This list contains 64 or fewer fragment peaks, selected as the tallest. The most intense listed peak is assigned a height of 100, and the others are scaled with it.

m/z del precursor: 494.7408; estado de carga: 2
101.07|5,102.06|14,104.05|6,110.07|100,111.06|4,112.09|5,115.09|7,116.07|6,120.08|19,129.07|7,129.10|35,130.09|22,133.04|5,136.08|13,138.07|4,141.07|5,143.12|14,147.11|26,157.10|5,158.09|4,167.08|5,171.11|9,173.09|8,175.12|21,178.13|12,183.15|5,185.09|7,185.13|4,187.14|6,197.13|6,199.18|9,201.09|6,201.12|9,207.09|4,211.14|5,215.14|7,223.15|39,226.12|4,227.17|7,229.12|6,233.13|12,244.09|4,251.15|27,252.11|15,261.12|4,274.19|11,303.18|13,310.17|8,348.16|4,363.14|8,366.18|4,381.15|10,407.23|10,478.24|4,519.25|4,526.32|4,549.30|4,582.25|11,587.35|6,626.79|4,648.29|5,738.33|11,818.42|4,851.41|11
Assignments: y1 +K at 147.11 | y2 +Y at 310.17 | y3 +P at 407.23 | y6 +DES at 738.33 | y7 +I at 851.41 | b2 +HI at 251.15 | b3 +D at 366.18 | b5 +ES at 582.25 | y1-H2O at 129.10 | y1-NH3 at 130.09 | b3-H2O at 348.16 | a2 at 223.15 | SP-CO internal at 157.10 | SP-H2O internal at 167.08 | SP internal at 185.09 | ID-CO internal at 201.12 | ID internal at 229.12 | PY-CO internal at 233.13 | PY internal at 261.12 | imm. E at 102.06 | imm. H at 110.07 | imm. Y at 136.08
Peptide call: HIDESPYK
Probability correct: 99%
Mods: none | Monoisotopic mass: 987.4662 Da | Error: +0.9 ppm | Intensity explained: 56% | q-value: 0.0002 | Measured neutral mass: 987.467 Da | Order not shown by the fragments: E4-S5

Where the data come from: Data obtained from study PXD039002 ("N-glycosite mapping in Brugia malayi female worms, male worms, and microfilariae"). The sample was obtained from Brugia malayi. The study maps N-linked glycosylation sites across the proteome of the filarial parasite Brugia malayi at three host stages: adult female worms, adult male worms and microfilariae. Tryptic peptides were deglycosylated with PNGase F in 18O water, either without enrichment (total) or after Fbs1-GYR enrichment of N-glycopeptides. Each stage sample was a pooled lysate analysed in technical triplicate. Conditions of this sample: material: whole worms; time: adult male; treatment: PNGase F deglycosylation in 18O water; extract: total tryptic peptides (no enrichment). enzyme=trypsin. Acquisition instrument: Q Exactive.